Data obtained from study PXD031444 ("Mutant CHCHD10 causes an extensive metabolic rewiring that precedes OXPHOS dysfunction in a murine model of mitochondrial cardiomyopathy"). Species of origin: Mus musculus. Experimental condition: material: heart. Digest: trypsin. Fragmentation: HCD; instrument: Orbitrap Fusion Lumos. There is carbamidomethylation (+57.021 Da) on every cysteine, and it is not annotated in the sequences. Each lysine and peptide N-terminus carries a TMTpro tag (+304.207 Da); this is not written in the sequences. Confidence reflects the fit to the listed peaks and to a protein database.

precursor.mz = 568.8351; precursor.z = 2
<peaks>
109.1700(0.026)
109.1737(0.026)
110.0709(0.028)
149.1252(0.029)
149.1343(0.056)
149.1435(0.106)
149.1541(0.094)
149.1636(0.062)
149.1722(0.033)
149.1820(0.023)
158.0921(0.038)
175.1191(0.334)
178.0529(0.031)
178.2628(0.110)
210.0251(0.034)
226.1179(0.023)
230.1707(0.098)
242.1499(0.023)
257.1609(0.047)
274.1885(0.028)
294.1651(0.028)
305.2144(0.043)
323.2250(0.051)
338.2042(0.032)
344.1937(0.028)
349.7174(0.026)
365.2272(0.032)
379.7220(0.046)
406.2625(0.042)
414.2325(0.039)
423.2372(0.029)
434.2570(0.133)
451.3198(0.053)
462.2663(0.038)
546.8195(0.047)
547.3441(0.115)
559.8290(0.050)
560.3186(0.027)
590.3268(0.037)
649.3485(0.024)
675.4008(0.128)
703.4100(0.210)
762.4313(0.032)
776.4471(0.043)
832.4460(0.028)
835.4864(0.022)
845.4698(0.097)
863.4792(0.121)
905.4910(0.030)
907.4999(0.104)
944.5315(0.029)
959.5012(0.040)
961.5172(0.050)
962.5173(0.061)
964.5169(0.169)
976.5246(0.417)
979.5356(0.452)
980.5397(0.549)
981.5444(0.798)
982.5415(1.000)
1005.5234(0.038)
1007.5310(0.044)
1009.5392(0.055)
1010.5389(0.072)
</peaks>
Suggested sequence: EIQTSVR, 0.99
Mods: only the fixed ones
Matched intensity: 24%
Bonds covered: 6 of 6
Protein match: Histone H2B type 2-E (H2bc21, Q64524)
Protein positions: 94-100
Organism: Mus musculus
Observed mass: 1135.656 Da
Peaks accounted for: y1 (175.1191) | y6 (703.4100) | b1 (434.2570) | b3 (675.4008) | b5 (863.4792) | b2 (547.3441) | b5-H2O (845.4698) | precursor-H2O++ (559.8290) | y2-NH3 (257.1609) | tag ion (305.2144) | b4 (776.4471) | a1 (406.2625) | y1-NH3 (158.0921) | y4 (462.2663) | y5 (590.3268) | b6-H2O (944.5315) | y3-NH3 (344.1937) | y2 (274.1885) | precursor-NH3++ (560.3186) | a5 (835.4864)